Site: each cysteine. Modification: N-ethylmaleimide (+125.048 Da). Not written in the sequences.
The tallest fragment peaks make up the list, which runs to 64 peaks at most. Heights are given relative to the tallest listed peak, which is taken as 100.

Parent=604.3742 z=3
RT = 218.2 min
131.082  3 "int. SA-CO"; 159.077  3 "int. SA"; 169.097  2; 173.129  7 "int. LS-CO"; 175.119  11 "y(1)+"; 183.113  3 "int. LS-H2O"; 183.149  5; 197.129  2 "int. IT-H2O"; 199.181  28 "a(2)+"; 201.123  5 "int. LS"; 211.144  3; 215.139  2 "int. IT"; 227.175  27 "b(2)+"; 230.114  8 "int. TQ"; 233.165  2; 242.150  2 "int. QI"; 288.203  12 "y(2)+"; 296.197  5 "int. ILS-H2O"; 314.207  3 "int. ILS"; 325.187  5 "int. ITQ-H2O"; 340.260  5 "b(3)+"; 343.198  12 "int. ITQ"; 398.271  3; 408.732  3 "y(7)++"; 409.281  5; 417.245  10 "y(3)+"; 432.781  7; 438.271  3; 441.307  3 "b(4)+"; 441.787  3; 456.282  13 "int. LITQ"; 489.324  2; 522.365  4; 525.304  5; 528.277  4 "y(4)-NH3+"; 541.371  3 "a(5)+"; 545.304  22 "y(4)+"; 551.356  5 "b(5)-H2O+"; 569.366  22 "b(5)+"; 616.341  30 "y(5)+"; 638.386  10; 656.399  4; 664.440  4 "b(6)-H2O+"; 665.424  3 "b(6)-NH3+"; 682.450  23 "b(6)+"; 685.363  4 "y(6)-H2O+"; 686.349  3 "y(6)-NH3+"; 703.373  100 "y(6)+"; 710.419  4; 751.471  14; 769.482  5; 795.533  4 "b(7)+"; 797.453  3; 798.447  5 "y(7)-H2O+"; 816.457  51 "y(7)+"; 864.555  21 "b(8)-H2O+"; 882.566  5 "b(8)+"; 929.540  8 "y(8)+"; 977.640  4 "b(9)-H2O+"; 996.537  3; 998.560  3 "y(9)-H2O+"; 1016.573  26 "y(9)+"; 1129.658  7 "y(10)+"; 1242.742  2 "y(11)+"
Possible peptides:
* ILITQILSILSAQELR [secure, 99%]
Modifications: none; Chemical formula: C82H147N21O24; Error: +4.4 ppm; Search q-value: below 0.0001; Protein's organism: Drosophila melanogaster; Residues the ladder does not order: none

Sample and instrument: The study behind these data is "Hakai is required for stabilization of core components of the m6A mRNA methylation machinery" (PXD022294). The sample was sourced from Drosophila melanogaster. Sample details: strain: S2R+; material: cells; genotype: control knockdown (lacZ dsRNA). The sample was digested using trypsin. Which instrument and fragmentation? Q Exactive Plus and HCD.